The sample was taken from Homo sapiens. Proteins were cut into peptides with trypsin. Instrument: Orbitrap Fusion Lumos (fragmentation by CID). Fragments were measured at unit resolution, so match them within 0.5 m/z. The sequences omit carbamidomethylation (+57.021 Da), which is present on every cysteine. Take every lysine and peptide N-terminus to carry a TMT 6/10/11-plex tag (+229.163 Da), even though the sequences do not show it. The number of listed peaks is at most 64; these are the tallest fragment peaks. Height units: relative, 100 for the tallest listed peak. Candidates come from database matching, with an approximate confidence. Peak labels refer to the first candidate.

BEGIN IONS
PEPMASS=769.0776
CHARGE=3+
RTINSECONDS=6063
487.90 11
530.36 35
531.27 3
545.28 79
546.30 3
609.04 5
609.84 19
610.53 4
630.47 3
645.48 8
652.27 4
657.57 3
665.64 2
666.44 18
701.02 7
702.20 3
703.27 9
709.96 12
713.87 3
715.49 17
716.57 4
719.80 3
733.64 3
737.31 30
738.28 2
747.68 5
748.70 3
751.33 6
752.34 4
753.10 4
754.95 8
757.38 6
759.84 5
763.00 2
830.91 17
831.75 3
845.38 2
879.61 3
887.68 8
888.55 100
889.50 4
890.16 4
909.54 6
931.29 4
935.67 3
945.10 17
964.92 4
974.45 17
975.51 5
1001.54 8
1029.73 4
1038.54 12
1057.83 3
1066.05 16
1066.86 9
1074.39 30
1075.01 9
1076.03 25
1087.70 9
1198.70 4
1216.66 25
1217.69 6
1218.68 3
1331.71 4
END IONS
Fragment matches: 530.36 [y4], 645.48 [y5 +D], 887.68 [y7 +LE], 1087.70 [y9 +IS], 1216.66 [y10 +E], 609.04 [y10++], 909.54 [y13++ +KED], 545.28 [b5++], 609.84 [b6++ +E], 709.96 [b8++ +IS], 830.91 [b10++ +LE], 888.55 [b11++ +D], 945.10 [b12++ +L], 1001.54 [b13++ +I], 1066.05 [b14++ +E], 487.90 [y8++ or b4++], 666.44 [y11++ or b7++], 974.45 [y8 or b4], 531.27 [y4 isotope], 1217.69 [y10 isotope]
Rank 1: EEKEDEISLEDLIER (99%)
Modified residues: only the fixed ones; Monoisotopic mass: 2304.2102 Da; Bond coverage: 9 of 14; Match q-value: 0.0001; Residues the ladder does not order: E1-E2, K3-D5, I7-S8, L9-E10